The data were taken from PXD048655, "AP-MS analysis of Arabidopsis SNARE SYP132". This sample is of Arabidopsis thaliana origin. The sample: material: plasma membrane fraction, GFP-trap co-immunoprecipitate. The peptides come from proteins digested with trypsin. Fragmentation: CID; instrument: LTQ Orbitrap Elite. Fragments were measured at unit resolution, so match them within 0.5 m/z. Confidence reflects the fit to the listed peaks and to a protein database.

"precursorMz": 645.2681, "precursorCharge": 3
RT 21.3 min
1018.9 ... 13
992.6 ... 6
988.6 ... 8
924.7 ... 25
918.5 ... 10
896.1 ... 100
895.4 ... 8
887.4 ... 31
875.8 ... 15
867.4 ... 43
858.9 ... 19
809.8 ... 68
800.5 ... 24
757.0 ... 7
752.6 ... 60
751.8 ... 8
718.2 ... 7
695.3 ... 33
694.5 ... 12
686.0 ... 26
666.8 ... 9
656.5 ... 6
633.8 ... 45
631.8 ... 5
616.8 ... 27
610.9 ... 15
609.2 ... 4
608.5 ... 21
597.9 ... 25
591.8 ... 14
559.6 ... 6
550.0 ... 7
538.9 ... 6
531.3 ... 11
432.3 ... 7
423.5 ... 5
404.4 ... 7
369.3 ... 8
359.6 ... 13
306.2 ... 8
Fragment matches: y12^2 608.5 | y14^2 +GD 694.5 | y15^2 +D 751.8 | y16^2 +D 809.8 | y18^2 +GD 895.4 | b5 432.3 | b11 988.6 | b17^2 757.0 | y11-H2O^2 550.0 | y16-H2O^2 or b9-H2O 800.5
Interpretation: SGGDDDGDVVAASASAHHEH [99%]
Elemental formula: C76H112N26O34
Mass error: -0.5 ppm
Explained intensity: 22%
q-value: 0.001
Stretches of unproven order: S1-G2, G3-D4, G7-D8, V9-A11, A12-H17, H18-H20